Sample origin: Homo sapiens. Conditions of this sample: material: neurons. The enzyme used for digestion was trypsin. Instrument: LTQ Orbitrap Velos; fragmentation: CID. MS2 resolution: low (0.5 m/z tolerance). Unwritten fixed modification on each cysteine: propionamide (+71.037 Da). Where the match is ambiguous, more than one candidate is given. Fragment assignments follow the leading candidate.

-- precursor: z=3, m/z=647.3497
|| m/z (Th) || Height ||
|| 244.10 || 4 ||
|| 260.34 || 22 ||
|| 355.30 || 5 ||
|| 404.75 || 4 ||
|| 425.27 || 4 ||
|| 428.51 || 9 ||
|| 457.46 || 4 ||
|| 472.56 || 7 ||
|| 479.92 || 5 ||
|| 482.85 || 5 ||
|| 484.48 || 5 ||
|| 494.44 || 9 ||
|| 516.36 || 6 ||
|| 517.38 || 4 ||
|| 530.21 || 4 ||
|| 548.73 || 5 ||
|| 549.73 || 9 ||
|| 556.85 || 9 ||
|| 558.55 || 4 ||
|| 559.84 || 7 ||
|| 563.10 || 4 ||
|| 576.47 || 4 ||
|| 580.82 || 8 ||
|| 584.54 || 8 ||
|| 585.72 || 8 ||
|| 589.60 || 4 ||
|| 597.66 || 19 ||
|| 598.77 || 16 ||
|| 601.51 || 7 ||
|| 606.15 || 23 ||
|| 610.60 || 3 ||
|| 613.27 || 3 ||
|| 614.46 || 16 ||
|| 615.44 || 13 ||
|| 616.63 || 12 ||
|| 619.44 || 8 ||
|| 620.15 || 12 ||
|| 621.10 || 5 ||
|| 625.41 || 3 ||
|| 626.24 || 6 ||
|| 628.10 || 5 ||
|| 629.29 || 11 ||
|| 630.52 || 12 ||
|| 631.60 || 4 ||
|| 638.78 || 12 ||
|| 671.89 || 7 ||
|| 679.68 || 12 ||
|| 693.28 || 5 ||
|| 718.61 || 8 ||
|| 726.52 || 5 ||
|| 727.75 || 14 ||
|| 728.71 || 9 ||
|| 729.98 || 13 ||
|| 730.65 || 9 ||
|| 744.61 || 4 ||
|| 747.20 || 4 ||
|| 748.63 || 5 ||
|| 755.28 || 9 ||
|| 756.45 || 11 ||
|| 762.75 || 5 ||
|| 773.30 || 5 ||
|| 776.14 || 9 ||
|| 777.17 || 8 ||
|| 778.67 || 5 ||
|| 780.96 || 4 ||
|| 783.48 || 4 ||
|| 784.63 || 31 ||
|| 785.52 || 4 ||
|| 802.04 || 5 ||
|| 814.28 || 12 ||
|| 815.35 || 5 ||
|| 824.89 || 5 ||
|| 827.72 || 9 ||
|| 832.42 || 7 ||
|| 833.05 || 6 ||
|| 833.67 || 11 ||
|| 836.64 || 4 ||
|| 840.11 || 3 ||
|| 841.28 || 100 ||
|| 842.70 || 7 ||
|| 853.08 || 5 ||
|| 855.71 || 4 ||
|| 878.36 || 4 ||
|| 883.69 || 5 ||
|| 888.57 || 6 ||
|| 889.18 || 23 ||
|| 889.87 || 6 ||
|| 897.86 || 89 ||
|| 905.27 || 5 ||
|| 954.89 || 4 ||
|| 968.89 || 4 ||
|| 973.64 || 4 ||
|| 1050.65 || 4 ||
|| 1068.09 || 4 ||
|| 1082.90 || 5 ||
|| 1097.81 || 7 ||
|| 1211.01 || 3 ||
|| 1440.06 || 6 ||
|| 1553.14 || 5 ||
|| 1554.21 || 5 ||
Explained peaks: 260.34 (y2+), 472.56 (y4+), 601.51 (y5+), 730.65 (y6+), 614.46 (b5+), 727.75 (b6+), 855.71 (b7+), 428.51 (b7++), 1097.81 (b10+), 549.73 (b10++), 606.15 (b11++), 784.63 (b14++), 841.28 (b15++), 897.86 (b16++)
Peptide matches:
  KLEDQLQGGQLEEVILQ, 99%
Mods: none; Molecular formula: C84H142N22O30; Monoisotopic mass: 1939.0262 Da; Backbone bonds with an ion: 10 of 16; From protein: NADH dehydrogenase [ubiquinone] 1 alpha subcomplex subunit 5 (NDUFA5, Q16718); Protein positions: 67-83; Specificity: one end was not made by the enzyme